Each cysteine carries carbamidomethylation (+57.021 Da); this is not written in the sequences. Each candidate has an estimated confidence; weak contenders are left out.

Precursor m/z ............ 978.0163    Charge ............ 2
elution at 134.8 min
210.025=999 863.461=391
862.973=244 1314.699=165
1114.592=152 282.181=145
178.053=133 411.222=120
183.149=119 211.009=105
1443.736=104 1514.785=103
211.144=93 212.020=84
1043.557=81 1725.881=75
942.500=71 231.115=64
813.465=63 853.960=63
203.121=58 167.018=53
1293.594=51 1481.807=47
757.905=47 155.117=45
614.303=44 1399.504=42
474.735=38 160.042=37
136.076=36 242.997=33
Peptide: VMPLAESLATEFKYISR
ID confidence: confident, 99%
Modifications: none; Molecular formula: C89H143N21O26S; Theoretical neutral mass: 1954.0234 Da; Explained intensity: 39%; Bonds covered: 8 of 16; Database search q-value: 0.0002; Precursor neutral mass: 1954.018 Da
Fragment annotation: 813.465 -> y_6, 942.500 -> y_7, 1043.557 -> y_8, 1114.592 -> y_9, 1314.699 -> y_11, 1443.736 -> y_12, 1514.785 -> y_13, 757.905 -> y_13++, 862.973 -> y_15++, 231.115 -> b_2, 853.960 -> y_15-H2O++, 203.121 -> a_2, 282.181 -> internal PLA, 411.222 -> internal PLAE, 136.076 -> imm. Y

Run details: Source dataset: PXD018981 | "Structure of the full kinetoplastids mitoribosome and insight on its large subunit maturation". Species in the dataset: Leishmania tarentolae and Trypanosoma cruzi cruzi. Protease: trypsin. Acquisition was done on Q Exactive.